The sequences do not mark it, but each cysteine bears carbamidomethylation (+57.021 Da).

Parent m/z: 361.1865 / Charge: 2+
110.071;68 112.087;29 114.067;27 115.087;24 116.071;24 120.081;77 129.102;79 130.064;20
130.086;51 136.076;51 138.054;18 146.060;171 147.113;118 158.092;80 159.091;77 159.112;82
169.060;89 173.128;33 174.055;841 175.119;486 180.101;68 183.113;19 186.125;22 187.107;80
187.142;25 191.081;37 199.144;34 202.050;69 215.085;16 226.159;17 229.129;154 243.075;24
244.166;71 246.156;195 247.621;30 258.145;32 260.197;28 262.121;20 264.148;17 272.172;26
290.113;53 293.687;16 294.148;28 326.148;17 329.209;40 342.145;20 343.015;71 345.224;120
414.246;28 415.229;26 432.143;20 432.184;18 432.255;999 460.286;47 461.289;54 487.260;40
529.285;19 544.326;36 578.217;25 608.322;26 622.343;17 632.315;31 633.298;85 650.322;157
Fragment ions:
y(1)+ +R: 175.12
y(3)+ +GL: 345.22
y(4)+ +S: 432.26
b(3)+ +M[Oxidation]AA: 290.11
y(1)-NH3+: 158.09
y(4)-H2O+: 414.25
y(4)-NH3+: 415.23
a(2)+: 191.08
a(3)+: 262.12
int SGL: 258.15
R-NH3 immonium: 112.09
Candidates, best first:
1. M[Oxidation]AASGLR - moderate, 65%
Precursor neutral mass: 720.358 Da

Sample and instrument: Sample origin: Bos taurus. Experimental condition: strain: Holstein; material: rumen epithelium. Digestion was done with trypsin. Acquired on Q Exactive HF with HCD.